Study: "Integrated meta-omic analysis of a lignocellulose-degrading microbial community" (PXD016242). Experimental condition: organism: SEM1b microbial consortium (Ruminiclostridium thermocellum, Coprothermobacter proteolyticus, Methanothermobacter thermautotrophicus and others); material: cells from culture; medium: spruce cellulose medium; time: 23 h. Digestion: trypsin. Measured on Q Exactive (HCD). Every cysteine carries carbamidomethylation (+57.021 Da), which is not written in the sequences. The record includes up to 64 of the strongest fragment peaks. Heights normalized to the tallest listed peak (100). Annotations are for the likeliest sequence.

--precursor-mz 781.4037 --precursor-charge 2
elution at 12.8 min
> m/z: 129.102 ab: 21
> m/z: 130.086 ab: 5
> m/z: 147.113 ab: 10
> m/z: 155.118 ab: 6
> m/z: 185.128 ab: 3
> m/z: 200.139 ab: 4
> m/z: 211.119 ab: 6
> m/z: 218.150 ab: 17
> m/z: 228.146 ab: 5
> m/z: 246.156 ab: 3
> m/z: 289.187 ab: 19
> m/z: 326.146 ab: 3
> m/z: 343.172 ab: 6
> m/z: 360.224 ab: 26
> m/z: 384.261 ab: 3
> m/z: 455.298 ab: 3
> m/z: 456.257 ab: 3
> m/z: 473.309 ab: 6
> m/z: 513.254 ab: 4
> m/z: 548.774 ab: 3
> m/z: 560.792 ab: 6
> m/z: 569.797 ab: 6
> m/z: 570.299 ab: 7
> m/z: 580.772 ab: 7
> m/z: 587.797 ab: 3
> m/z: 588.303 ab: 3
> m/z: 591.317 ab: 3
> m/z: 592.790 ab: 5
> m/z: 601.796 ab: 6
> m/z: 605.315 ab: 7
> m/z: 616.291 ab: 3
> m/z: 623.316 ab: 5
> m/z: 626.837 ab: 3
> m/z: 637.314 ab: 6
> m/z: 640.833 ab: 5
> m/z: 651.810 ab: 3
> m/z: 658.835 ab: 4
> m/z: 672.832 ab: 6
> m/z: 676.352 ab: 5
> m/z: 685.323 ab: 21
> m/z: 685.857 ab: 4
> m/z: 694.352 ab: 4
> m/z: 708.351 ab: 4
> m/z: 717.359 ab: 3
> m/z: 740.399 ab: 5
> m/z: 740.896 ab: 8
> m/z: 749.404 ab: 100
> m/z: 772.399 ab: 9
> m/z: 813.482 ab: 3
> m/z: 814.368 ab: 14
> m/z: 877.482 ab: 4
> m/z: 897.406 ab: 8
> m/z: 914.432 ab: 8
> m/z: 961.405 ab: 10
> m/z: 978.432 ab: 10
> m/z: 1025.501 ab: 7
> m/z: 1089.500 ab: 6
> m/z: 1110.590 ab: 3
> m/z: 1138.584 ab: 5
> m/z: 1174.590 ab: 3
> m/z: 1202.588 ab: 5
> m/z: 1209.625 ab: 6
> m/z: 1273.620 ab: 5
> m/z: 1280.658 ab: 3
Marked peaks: 129.10 y1-H2O | 130.09 y1-NH3 | 147.11 y1 | 185.13 internal-IA | 200.14 y2-H2O | 211.12 b2-NH3 | 218.15 y2 | 228.15 b2 | 289.19 y3 | 326.15 b3-NH3 | 343.17 b3 | 360.22 y4 | 384.26 internal-KIAA | 456.26 b4 | 473.31 y5 | 570.30 b5 | 592.79 b10-H2O²⁺ | 601.80 b10²⁺ | 637.31 b11²⁺ | 658.84 y12-H2O²⁺ | 672.83 b12²⁺ | 685.32 b6 | 708.35 b13²⁺ | 749.40 parent-CH4SO²⁺ | 772.40 parent-H2O²⁺ | 813.48 y8-CH4SO | 814.37 b7 | 877.48 y8 | 897.41 b8-CH4SO | 961.41 b8 | 1025.50 b9-CH4SO | 1089.50 b9 | 1138.58 b10-CH4SO | 1174.59 a10 | 1202.59 b10 | 1209.63 b11-CH4SO | 1273.62 b11 | 1280.66 b12-CH4SO
Suggested sequence: ARDINDEM[+15.9949]KIAAAK
Estimated probability: 0.99
Also possible: nothing close
Modified residues: oxidation on M8 | Error: -0.1 ppm | Explained intensity: 76% | Cleavages seen: 12 of 13 | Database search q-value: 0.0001 | Taxon: Acetivibrio thermocellus | Neutral mass: 1560.793 Da | Residues whose order the peaks leave open: A1-R2